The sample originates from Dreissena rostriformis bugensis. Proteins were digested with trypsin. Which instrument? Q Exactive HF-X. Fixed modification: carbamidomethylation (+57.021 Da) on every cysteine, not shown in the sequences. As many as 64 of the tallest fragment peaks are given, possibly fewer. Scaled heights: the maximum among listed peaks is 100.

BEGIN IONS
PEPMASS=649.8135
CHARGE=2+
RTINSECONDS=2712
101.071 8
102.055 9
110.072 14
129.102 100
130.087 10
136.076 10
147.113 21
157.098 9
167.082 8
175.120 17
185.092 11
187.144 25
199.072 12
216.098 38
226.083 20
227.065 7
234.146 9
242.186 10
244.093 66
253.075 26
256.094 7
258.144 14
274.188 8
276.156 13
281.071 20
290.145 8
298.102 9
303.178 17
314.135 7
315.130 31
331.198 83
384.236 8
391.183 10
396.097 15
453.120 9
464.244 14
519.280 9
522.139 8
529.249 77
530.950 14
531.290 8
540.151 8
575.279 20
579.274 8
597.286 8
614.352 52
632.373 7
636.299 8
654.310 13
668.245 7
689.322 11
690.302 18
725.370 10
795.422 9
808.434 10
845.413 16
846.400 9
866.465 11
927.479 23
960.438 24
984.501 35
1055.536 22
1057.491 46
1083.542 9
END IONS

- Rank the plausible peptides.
  NEAGPSEPSVPSK
Estimated confidence: confident, 99%
Also possible: none

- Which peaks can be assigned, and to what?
  129.102 [y(1)-H2O+] | 331.198 [y(3)+] | 244.093 [b(2)+] | 614.352 [y(6)+] | 216.098 [a(2)+] | 984.501 [y(10)+] | 315.130 [b(3)+] | 927.479 [y(9)+] | 1055.536 [y(11)+] | 147.113 [y(1)+] | 226.083 [b(2)-H2O+] | 464.244 [y(9)++] | 130.087 [y(1)-NH3+] | 298.102 [b(3)-NH3+] | 102.055 [immonium E] | 234.146 [y(2)+] | 597.286 [internal PSEPSV] | 227.065 [b(2)-NH3+] | 314.135 [internal PSE]

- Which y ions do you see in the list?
  y1, y2, y3, y6, y9, y10 and y11.

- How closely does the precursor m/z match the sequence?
  The m/z calculates to 649.8148, so the error is -2.0 ppm.

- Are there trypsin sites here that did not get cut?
  None were missed.

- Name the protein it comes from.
  non-specific serine/threonine protein kinase (DPMN_000993, A0A9D4MKL8, Dreissena polymorpha), residues 1284 to 1296.